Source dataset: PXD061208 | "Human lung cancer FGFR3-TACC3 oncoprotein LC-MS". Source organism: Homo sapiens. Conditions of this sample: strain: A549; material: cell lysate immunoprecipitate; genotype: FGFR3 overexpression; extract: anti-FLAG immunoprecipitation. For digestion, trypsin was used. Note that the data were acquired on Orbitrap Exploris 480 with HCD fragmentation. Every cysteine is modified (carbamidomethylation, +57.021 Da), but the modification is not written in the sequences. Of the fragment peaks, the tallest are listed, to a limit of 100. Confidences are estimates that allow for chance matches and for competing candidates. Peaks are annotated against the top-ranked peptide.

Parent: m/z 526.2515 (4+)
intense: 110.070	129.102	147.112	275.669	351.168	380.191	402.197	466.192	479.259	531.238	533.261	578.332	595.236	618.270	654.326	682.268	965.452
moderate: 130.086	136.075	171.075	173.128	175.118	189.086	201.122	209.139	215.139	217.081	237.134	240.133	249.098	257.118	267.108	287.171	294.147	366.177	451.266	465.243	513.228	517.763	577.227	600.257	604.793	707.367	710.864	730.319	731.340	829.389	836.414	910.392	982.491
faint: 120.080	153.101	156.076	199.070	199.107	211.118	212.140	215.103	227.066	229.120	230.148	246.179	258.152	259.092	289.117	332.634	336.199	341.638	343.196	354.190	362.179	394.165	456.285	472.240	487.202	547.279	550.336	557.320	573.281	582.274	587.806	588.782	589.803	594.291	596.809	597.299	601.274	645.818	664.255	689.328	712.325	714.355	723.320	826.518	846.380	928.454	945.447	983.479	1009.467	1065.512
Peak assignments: 380.191 (b3); 129.102 (y1-H2O); 654.326 (b11++); 466.192 (y4); 479.259 (b4); 402.197 (y4-CH4SO); 351.168 (y3); 531.238 (y5-CH4SO); 965.452 (b8); 618.270 (y6-CH4SO); 595.236 (y5); 682.268 (y6); 578.332 (b5); 110.070 (H immonium); 147.112 (y1); 287.171 (y3-CH4SO); 237.134 (int(HV)); 189.086 (int(SE-CO)); 836.414 (b7); 201.122 (int(IS)); 707.367 (b6); 577.227 (y5-H2O); 173.128 (int(IS-CO)); 130.086 (y1-NH3); 240.133 (b4++); 267.108 (int(EH)); 217.081 (int(SE)); 451.266 (a4); 249.098 (int(EH-H2O)); 209.139 (int(HV-CO)); 366.177 (int(EHV)); 215.139 (a2); 465.243 (int(EHVV)); 294.147 (y2); 710.864 (b12++); 362.179 (b3-H2O); 945.447 (y9-CH4SO); 547.279 (b9++); 215.103 (int(VD)); 199.070 (int(SE-H2O)); 230.148 (y2-CH4SO); 596.809 (b10++); 550.336 (a5); 846.380 (y8-CH4SO); 341.638 (y6++); 354.190 (b6++); 487.202 (int(VEEE)); 343.196 (int(KVD)); 587.806 (b10-H2O++); 336.199 (int(HVV)); 289.117 (y5-H2O++); 645.818 (b11-NH3++); 664.255 (y6-H2O); 472.240 (int(EKVD)); 259.092 (int(EE)); 332.634 (y6-H2O++)
Call: LEHVVEEEKVDISEDGM[Oxidation]K 99%
Chemical formula: C88H144N22O35S
Monoisotopic mass: 2100.9885 Da
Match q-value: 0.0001
Protein: Replication factor C subunit 5 (RFC5, P40937)